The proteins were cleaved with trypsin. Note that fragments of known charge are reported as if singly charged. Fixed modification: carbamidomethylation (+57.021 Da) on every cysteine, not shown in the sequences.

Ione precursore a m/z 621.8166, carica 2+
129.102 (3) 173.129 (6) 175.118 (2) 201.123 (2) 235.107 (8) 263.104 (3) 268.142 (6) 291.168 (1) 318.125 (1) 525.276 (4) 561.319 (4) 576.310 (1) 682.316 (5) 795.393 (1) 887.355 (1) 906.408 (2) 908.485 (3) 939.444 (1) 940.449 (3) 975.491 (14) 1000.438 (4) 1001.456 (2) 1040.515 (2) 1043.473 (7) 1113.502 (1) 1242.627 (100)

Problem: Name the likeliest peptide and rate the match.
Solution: [-17.0265]-QRPTTDIICR
Confidence: 99%

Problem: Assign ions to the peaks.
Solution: 1242.627 is precursor; 975.491 is y8; 268.142 is b2; 682.316 is b6; 561.319 is y4; 908.485 is b8; 175.118 is y1; 795.393 is b7; 318.125 is y2-NH3